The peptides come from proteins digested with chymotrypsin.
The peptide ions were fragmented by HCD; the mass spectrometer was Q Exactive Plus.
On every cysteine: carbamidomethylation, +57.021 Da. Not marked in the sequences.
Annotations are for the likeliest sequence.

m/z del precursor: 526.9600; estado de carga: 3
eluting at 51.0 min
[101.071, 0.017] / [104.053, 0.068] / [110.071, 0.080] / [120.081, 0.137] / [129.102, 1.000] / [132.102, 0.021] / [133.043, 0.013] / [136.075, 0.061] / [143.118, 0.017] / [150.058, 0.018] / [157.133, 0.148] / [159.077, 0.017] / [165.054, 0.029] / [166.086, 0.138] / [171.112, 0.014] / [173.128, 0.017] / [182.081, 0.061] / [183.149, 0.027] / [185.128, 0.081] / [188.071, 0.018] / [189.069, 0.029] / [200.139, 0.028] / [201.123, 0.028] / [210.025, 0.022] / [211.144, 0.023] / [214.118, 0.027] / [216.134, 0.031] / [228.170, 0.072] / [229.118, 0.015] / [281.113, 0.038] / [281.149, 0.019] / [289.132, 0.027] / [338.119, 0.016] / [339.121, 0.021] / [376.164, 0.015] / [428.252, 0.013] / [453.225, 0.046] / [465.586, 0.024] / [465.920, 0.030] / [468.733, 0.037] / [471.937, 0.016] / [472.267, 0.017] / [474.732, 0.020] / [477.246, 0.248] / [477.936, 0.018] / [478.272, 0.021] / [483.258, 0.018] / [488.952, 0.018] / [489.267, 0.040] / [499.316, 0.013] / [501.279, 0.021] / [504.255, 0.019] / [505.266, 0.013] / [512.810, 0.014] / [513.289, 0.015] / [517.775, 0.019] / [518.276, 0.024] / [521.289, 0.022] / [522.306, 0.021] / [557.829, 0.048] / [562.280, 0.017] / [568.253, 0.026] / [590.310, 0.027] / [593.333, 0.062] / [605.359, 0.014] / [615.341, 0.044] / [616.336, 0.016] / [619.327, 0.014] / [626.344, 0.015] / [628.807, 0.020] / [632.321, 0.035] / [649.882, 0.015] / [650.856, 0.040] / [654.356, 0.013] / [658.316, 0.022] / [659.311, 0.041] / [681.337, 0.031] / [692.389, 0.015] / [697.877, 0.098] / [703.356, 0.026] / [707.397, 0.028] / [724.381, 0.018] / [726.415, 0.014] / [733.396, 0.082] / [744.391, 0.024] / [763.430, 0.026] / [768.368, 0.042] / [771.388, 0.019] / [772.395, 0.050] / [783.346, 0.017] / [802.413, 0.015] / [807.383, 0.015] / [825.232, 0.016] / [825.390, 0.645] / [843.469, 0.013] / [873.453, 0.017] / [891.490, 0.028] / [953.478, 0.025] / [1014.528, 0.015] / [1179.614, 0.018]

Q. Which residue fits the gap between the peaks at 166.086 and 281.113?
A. The distance between the peaks is 115.027, which fits the residue mass of aspartate (D), 115.027.

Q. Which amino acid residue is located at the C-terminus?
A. Phenylalanine, F.

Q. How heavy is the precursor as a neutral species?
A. By the relation M = (m/z − 1.00728) × 3, M is 1577.858 Da.

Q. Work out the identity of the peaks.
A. 120.08 imm F | 133.04 imm C(cam) | 157.13 a2 | 166.09 y1 | 185.13 b2 | 281.11 y2 | 376.16 int(SKC) | 428.25 int(KLAD) | 465.59 y13^3 | 465.92 y13^3 isotope | 489.27 y14^3 | 504.26 int(SKCK) | 521.29 precursor-NH3^3 | 557.83 b11^2 | 590.31 y11^2 | 593.33 y5 | 605.36 b12-H2O^2 | 649.88 b13^2 | 654.36 y12^2 | 692.39 y6 | 697.88 y13^2 | 707.40 b14^2 | 724.38 y14-H2O^2 | 733.40 y14^2 | 763.43 y7 | 891.49 y9 | 1179.61 y11

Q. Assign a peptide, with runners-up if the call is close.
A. {"LASKCKGAAVKLADF": "99%"}